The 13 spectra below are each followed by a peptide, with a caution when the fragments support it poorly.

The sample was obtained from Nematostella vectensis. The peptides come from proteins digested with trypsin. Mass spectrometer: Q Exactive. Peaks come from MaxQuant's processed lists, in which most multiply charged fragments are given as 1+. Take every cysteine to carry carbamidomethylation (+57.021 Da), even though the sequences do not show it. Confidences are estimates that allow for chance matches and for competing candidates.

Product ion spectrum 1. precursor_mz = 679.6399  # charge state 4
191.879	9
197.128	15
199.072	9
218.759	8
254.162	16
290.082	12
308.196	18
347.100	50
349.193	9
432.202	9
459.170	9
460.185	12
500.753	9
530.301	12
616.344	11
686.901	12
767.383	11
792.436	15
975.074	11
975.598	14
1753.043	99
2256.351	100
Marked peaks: y12++ 686.901 | y16 1753.043 | y18++ 975.074 | y21 2256.351 | b2 290.082 | b3 347.100 | b4 460.185 | b7 767.383 | internal PV 197.128 | internal IPP 308.196
Sequence: CEGIPPLPVPVIAHVVQLLTHGLQK (good)

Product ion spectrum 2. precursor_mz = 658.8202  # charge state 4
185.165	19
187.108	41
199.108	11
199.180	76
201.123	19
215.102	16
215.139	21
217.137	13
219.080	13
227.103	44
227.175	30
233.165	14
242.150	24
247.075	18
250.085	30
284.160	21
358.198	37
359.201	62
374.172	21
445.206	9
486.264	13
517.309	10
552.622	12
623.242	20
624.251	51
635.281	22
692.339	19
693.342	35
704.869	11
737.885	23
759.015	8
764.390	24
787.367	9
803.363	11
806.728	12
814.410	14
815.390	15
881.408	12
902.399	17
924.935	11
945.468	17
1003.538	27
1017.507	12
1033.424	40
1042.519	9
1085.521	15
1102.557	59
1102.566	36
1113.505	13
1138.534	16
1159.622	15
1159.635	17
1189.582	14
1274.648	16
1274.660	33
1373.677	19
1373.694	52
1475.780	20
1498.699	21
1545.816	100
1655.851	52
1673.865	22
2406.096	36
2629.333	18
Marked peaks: y9 1102.557 | y10 1189.582 | y12 1373.677 | y19+++ 759.015 | y20 2406.096 | b2 227.175 | y9-NH3 1085.521 | b9-H2O 1113.505 | a2 199.180
Sequence: LLMDMLNHYQPSSPNQDKELMK (tentative)

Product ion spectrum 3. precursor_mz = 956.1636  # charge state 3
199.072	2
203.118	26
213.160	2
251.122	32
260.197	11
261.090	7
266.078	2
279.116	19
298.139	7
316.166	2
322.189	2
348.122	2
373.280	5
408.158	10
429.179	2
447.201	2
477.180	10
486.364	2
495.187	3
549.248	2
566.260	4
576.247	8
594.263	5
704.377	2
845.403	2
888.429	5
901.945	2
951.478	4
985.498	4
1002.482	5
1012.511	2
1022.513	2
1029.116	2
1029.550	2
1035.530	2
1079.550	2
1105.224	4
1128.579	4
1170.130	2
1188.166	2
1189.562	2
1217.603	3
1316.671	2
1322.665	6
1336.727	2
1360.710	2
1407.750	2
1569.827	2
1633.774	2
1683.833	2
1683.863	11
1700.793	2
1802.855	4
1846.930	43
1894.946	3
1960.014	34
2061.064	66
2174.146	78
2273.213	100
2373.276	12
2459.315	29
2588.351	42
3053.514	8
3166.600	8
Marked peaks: y2 260.197 | y3 373.280 | y4 486.364 | y13 1569.827 | y14 1683.863 | y15 1846.930 | y16 1960.014 | y17 2061.064 | y18 2174.146 | y19 2273.213 | y21 2459.315 | y22 2588.351 | b2 279.116 | b3 408.158 | b4 495.187 | b5 594.263 | y17-NH3++ 1022.513 | b4-H2O 477.180 | b5-H2O 576.247 | a2 251.122 | a5 566.260 | internal VL 213.160 | internal ME 261.090 | internal MES 348.122
Sequence: FMESVVLTLYNYASNAREEYLLLK (firm)

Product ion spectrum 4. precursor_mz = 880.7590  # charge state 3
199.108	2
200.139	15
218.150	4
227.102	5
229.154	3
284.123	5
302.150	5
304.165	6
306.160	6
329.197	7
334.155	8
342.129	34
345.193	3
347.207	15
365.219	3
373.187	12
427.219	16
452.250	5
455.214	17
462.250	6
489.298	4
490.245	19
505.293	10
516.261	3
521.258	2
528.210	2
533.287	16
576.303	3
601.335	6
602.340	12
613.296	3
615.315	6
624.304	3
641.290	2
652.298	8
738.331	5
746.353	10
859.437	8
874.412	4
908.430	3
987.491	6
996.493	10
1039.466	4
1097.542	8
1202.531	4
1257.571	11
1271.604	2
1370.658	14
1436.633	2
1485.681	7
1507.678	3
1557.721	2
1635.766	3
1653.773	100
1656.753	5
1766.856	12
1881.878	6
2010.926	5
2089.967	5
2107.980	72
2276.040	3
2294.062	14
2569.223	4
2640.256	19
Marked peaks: y2 218.150 | y3 365.219 | y4 452.250 | y5 615.315 | y6 746.353 | y7 859.437 | y8 996.493 | y9 1097.542 | y10 1257.571 | y11 1370.658 | y12 1485.681 | y14 1653.773 | y15 1766.856 | y16 1881.878 | y17 2010.926 | y18 2107.980 | y19 2294.062 | y21 2569.223 | b2 200.139 | b3 347.207 | b4 533.287 | b7 874.412 | b8 987.491 | b19 2276.040 | y14-H2O 1635.766 | y18-H2O 2089.967 | b3-H2O 329.197 | b4-NH3 516.261 | a4 505.293 | parent 2640.256 | internal PE-CO 199.108 | internal PE 227.102 | internal PAD 284.123 | internal FW-CO 306.160 | internal FW 334.155 | internal PED 342.129 | internal PEDI 455.214 | internal KFW 462.250 | internal WPED 528.210
Sequence: AKFWPEDIPADLCTHLMYSFAK (firm)

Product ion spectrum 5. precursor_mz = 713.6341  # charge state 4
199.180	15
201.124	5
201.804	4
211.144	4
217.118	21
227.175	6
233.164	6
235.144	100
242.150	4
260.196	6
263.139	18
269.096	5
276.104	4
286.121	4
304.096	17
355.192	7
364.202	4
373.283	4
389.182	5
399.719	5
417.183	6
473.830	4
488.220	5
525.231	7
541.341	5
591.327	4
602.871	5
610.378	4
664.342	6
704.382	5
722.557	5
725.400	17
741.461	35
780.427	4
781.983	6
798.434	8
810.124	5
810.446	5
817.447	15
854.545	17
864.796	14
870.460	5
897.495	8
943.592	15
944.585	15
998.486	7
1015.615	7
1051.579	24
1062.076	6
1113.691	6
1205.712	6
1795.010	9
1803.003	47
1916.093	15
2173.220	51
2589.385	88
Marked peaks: y2 260.196 | y3 373.283 | y16 1803.003 | y17 1916.093 | y18++ 1051.579 | y19 2173.220 | y23 2589.385 | b2 263.139 | b23+++ 864.796 | b4-H2O 417.183 | a2 235.144 | internal LL-CO 199.180 | internal SL 201.124 | internal LL 227.175 | internal GDM 304.096
Sequence: YVGDMLAWLHQAIASDKELLHSLLK (good)

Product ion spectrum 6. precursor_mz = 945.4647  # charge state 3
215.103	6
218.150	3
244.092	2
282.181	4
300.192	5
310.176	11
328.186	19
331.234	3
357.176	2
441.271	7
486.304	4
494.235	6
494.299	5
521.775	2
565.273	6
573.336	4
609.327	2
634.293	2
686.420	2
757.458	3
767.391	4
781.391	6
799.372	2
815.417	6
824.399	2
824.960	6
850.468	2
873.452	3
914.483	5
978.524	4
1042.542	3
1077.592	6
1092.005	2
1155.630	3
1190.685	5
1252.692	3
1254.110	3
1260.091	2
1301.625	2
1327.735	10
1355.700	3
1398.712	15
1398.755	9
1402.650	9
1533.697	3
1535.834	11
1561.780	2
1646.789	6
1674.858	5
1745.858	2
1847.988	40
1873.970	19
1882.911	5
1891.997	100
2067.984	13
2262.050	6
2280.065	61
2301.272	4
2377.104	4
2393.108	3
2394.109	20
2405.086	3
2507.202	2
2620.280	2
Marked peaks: y4 486.304 | y5 573.336 | y6 686.420 | y7 757.458 | y12 1402.650 | y13 1533.697 | y14 1646.789 | y15 1745.858 | y16 1882.911 | y18 2067.984 | y19++ 1092.005 | y20 2280.065 | y21 2394.109 | y22 2507.202 | y22++ 1254.110 | y23 2620.280 | b2 215.103 | b3 328.186 | b4 441.271 | b7 767.391 | b20 2262.050 | y21-NH3 2377.104 | b3-H2O 310.176 | a3 300.192 | internal PDGQHV 634.293
Sequence: [+42.0106]-ATILNPDGQHVLMTCSCHALSPLTR (firm)

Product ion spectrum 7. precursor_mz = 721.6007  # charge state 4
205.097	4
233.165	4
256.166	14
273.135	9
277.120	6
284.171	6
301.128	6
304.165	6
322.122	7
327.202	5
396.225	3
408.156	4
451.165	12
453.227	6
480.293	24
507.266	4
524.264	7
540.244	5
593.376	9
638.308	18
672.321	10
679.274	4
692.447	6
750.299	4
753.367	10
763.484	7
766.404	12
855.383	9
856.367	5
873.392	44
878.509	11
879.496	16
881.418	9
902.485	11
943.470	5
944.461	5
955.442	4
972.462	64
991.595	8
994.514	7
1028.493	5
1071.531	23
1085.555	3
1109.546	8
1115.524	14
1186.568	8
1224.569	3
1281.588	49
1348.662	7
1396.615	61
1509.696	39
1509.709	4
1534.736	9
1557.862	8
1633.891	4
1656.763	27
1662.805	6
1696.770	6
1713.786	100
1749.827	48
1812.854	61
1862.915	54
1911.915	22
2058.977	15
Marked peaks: y3 453.227 | y4 524.264 | y5 638.308 | y6 766.404 | y8 994.514 | y9 1109.546 | y10 1224.569 | y11 1281.588 | y12 1396.615 | y13 1509.696 | y14 1656.763 | y15 1713.786 | y16 1812.854 | y17 1911.915 | b6 672.321 | b8 873.392 | b9 972.462 | b10 1071.531 | y15-NH3 1696.770 | b8-H2O 855.383 | b8-NH3 856.367 | b9-NH3 955.442 | a9 944.461 | internal GF 205.097 | internal VVG 256.166 | internal VGF 304.165
Sequence: KLDDAESNVVVGFLDGDDDLKNAFMR (firm)

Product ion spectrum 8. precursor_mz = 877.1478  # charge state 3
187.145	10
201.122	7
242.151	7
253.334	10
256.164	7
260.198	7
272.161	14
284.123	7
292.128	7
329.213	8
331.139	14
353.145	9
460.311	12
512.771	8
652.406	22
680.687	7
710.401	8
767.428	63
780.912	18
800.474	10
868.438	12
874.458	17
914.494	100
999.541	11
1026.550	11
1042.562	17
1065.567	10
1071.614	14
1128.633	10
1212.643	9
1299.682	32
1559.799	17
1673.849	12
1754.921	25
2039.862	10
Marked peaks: y2 260.198 | y3++ 187.145 | y4 460.311 | y6 710.401 | y7 767.428 | y8 914.494 | y9 1042.562 | y11 1212.643 | y12 1299.682 | y14 1559.799 | b3 272.161 | y9-H2O++ 512.771 | internal SL 201.122 | internal LQ 242.151 | internal FGS 292.128
Sequence: GLTPSLLQIFPYSGLQFGSYSLLK (good)

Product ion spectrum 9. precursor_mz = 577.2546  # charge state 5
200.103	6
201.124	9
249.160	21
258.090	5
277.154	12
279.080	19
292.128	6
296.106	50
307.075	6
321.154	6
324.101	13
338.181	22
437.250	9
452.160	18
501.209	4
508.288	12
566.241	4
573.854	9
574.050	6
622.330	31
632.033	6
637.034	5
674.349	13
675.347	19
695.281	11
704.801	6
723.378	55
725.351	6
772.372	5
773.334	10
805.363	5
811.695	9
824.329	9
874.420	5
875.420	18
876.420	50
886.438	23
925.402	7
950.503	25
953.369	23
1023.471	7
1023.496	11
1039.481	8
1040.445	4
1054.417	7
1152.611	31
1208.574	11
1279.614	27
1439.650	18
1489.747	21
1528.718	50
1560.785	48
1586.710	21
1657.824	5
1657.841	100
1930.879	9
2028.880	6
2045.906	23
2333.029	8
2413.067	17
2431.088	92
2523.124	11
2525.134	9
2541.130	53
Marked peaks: y2 338.181 | y3 437.250 | y4 508.288 | y5 622.330 | y6 723.378 | y7 886.438 | y8 1023.496 | y10 1208.574 | y11 1279.614 | y12 1439.650 | y13 1586.710 | y16 1930.879 | y17 2045.906 | y20 2431.088 | b2 324.101 | b3 452.160 | y2-NH3 321.154 | y17-NH3 2028.880 | y20-H2O 2413.067 | y21-H2O 2541.130 | a2 296.106 | parent-NH3^5 573.854 | internal PC 258.090 | internal YQ 292.128 | internal PCKD 501.209 | parent-NH3^5 isotope 574.050
Sequence: CYQPCKDSEKFCAGQHYTNAVYR (firm)

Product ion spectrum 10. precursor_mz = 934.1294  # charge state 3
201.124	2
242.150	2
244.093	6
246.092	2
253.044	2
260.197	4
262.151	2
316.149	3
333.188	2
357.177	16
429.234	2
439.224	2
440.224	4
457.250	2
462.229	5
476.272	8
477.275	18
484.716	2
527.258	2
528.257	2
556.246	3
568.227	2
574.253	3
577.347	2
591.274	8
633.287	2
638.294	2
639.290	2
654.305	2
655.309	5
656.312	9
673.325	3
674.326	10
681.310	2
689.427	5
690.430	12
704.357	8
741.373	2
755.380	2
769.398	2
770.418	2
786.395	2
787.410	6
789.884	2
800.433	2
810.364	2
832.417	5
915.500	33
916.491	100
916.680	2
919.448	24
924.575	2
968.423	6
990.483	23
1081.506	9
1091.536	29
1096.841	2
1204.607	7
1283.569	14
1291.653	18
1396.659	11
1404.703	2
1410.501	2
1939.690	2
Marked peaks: y2 262.151 | y3 333.188 | y4 462.229 | y5 591.274 | y6 704.357 | y7 832.417 | y8 919.448 | y9 990.483 | y10 1091.536 | y11 1204.607 | y12 1291.653 | b5 568.227 | b6 681.310 | b7 810.364 | b9 968.423 | b9++ 484.716 | b10 1081.506 | b12 1283.569 | b13 1396.659 | b14++ 755.380 | y5-NH3 574.253 | b12-H2O++ 633.287 | b15-H2O++ 789.884 | internal ISD 316.149 | internal NIE 357.177 | internal ISDL 429.234
Sequence: ANHMNIESAISDLLSLTASQIEEASR (firm)

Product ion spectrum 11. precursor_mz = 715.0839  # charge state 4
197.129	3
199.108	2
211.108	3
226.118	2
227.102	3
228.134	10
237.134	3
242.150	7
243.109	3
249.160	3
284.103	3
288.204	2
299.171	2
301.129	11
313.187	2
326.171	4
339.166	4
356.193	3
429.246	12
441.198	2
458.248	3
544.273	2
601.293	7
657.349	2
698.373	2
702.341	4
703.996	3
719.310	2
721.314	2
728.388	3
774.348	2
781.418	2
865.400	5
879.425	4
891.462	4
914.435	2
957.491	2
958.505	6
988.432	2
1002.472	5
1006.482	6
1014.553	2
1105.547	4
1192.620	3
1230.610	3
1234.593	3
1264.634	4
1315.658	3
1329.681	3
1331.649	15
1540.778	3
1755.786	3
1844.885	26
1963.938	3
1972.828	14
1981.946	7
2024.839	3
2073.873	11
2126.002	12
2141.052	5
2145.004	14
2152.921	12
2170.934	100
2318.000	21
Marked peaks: y6 601.293 | y7 702.341 | y8 865.400 | y9 1002.472 | y13++ 721.314 | y16 1755.786 | y18 1972.828 | y19 2073.873 | y20 2170.934 | y21 2318.000 | b2 228.134 | b3 299.171 | b4 356.193 | y20-H2O 2152.921 | b2-NH3 211.108 | b4-NH3 339.166 | internal PT 199.108 | internal AGL 242.150 | internal NAG 243.109 | internal HY 301.129 | internal AGLA 313.187 | internal LAFP 429.246
Sequence: LNAGLAFPTGCSLNHCAAHYTPNAGDK (firm)

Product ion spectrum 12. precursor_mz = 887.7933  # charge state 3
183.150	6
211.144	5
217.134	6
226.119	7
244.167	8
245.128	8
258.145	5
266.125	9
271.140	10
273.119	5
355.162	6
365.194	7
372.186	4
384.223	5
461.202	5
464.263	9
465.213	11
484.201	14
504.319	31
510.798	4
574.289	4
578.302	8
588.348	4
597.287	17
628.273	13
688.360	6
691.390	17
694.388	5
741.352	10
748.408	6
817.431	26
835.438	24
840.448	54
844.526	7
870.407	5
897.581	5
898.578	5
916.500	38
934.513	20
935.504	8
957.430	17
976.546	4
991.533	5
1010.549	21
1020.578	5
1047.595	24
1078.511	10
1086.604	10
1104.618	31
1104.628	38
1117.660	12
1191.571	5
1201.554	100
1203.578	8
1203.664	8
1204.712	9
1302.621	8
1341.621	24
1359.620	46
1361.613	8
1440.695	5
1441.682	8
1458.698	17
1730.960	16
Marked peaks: y4 465.213 | y5 628.273 | y6 741.352 | y7 870.407 | y8 957.430 | y10 1201.554 | y11 1302.621 | y12 1359.620 | y13 1458.698 | b3 266.125 | b4 365.194 | b5 464.263 | b6 578.302 | b7 691.390 | b8 748.408 | b9 835.438 | b10 934.513 | b11 1047.595 | b12 1104.618 | b13 1203.664 | y12-H2O 1341.621 | y13-H2O 1440.695 | y13-NH3 1441.682 | b9-H2O 817.431 | b10-H2O 916.500 | b12-H2O 1086.604 | internal PF-CO 217.134 | internal PF 245.128 | internal IGS 258.145 | internal NIGS 372.186 | internal VNIG 384.223 | internal PFSE 461.202 | internal PFSEI 574.289
Sequence: AGHVVNIGSVLGVVGTPFSEIYCASK (firm)

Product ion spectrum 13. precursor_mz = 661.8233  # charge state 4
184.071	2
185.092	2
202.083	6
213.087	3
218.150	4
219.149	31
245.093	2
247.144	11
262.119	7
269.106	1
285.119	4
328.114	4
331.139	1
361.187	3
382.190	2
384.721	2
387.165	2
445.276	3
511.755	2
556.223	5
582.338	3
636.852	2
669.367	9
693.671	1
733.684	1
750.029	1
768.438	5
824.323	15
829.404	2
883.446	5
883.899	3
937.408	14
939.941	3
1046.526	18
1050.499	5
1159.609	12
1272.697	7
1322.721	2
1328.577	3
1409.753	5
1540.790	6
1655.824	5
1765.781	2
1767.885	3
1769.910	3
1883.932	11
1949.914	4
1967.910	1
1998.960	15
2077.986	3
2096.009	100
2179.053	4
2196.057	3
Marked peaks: y2 218.150 | y4 445.276 | y5 582.338 | y6 669.367 | y7 768.438 | y7++ 384.721 | y9 1046.526 | y10 1159.609 | y11 1272.697 | y11++ 636.852 | y12 1409.753 | y13 1540.790 | y14 1655.824 | y16 1883.932 | y17 1998.960 | y18 2096.009 | b2 247.144 | b3 361.187 | y18-H2O 2077.986 | y19-H2O 2179.053 | a2 219.149 | internal NS-H2O 184.071 | internal PD-CO 185.092 | internal NS 202.083 | internal PD 213.087 | internal FN 262.119 | internal MH 269.106 | internal PDD 328.114 | internal MHL 382.190 | internal PDDLD 556.223
Sequence: VFNSTPDDLDMHLIYDVSHNIAK (firm)